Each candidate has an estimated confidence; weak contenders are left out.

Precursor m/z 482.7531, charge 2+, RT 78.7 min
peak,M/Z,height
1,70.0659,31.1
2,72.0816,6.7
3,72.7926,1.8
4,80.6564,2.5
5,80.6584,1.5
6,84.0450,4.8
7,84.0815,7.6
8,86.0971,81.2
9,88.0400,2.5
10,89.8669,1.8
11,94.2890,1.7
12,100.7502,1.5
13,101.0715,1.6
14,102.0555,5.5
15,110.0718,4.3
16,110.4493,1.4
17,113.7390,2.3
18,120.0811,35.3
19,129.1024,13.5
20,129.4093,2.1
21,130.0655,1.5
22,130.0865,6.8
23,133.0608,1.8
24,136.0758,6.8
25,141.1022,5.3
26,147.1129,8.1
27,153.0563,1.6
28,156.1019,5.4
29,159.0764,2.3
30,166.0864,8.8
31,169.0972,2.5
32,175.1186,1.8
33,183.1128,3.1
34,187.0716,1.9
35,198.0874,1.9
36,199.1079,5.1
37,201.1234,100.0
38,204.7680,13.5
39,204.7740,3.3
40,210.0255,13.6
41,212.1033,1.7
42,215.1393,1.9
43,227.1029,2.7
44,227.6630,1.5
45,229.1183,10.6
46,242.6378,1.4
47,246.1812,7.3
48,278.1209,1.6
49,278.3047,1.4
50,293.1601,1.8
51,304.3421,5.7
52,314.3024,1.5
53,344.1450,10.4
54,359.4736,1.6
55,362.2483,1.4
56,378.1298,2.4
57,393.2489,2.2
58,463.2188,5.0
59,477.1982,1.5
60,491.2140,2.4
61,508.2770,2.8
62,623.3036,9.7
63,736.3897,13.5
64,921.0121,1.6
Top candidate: DIIDDFVK [0.99]
Modified residues: none; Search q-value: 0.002
Annotation: 72.08 = Imm-V, 84.08 = Imm-K-NH3, 86.10 = Imm-L/I, 88.04 = a1, 120.08 = Imm-F, 129.10 = y1-H2O, 130.09 = y1-NH3, 147.11 = y1, 201.12 = a2, 229.12 = b2, 246.18 = y2, 344.15 = int IDD, 378.13 = int DDF, 393.25 = y3, 477.20 = int DDFV, 491.21 = int IDDF, 508.28 = y4, 623.30 = y5, 736.39 = y6

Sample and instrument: Proteins were proteolysed with trypsin. Measurements were performed with Q Exactive as the instrument.